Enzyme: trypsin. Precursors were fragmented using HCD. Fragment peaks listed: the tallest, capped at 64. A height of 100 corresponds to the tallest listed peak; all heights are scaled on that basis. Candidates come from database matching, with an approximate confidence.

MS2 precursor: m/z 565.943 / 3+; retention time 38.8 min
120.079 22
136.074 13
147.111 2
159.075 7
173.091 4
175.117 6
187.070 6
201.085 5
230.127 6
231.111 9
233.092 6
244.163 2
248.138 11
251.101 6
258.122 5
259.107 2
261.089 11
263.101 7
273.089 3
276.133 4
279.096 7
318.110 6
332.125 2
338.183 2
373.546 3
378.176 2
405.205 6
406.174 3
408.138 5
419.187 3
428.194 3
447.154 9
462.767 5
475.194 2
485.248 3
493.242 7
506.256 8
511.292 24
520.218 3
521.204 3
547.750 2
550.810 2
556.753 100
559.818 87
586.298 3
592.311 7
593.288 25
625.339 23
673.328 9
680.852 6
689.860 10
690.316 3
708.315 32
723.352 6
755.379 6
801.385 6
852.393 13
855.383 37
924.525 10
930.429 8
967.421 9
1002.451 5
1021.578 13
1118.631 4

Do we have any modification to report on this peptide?
The answer is no.

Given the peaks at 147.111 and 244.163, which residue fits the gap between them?
Observed difference: 97.052. Matching residue: proline (P). Residue mass: 97.053.

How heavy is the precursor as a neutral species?
1694.807 Da, obtained as 3 × (m/z − 1.00728).

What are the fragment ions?
- 147.111: y1 +K
- 244.163: y2 +P
- 924.525: y9
- 462.767: y9^2
- 1021.578: y10 +P
- 511.292: y10^2
- 1118.631: y11 +P
- 559.818: y11^2
- 625.339: y12^2 +M
- 689.860: y13^2 +E
- 755.379: y14^2 +M
- 187.070: b2 +DA
- 318.110: b3 +M
- 447.154: b4 +E
- 550.810: y11-H2O^2
- 680.852: y13-H2O^2
- 159.075: a2
- 332.125: internal AME

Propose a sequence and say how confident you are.
DAMEMPPPARPGTTPK
Certainty: secure, 99%
Probably co-isolated: YDEMVSQMK, charge 2, m/z 565.75; its peaks: b2 279.096, b3 408.138, y4 493.242, y5 592.311, y6 723.352, y7 852.393, y8 967.421